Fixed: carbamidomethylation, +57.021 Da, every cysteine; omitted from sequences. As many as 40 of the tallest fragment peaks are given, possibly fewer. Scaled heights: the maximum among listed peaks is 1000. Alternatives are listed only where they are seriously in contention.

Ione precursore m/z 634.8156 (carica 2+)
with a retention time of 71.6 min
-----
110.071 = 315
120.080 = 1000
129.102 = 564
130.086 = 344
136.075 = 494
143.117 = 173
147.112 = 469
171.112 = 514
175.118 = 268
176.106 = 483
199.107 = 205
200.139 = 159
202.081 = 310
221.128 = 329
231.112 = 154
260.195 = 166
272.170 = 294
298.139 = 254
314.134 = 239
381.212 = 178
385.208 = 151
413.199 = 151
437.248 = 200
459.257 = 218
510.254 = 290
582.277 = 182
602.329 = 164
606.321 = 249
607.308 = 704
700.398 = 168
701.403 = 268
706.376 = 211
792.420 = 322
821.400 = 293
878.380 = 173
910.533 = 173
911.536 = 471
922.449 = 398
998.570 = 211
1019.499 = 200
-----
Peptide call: SNFQSVFGPSAK - high, 90%
Modifications: none; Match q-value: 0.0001
Peak assignments:
120.080  immonium F
129.102  y1-H2O+
130.086  y1-NH3+
147.112  y1+
200.139  y2-H2O+
202.081  b2+
385.208  y4-NH3+
459.257  y5+
606.321  y6+
792.420  y8+

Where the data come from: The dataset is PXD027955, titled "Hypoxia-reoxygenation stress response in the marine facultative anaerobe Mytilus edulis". Sample origin: Mytilus edulis. The sample: material: digestive gland mitochondria; extract: phosphoprotein enrichment; treatment: normoxic control. Protein cleavage by trypsin. What were the spectra measured on? Q Exactive.